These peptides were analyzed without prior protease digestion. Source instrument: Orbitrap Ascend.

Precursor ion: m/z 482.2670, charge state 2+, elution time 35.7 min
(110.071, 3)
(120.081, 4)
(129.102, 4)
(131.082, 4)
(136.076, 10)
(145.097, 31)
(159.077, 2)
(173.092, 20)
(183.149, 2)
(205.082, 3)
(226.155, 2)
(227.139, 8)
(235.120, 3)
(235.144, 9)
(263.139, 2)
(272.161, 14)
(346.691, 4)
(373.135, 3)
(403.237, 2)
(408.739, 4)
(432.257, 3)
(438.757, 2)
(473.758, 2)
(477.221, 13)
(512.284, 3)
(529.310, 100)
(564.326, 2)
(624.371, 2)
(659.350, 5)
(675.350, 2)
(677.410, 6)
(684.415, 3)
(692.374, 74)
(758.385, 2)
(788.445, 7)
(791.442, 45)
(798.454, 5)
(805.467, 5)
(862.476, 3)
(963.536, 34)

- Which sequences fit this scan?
  TAVYPVRSA
Posterior probability: 99%
Other possibilities: none

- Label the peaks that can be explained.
  136.076 [immonium Y]; 145.097 [a2]; 159.077 [y2-H2O]; 173.092 [b2]; 235.144 [int. VY-CO]; 263.139 [int. VY]; 272.161 [b3]; 346.691 [y6++]; 432.257 [y4]; 473.758 [precursor-NH3++]; 512.284 [y5-NH3]; 529.310 [y5]; 675.350 [y6-NH3]; 692.374 [y6]; 791.442 [y7]; 862.476 [y8]

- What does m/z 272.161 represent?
  Peak m/z 272.161 -> b3: the first 3 residues (TAV), charge 1+.

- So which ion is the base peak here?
  The peak at m/z 529.310 is the ion y5, which here means the last 5 residues (PVRSA), charge 1+.

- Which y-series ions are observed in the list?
  y4, y5, y6, y7 and y8.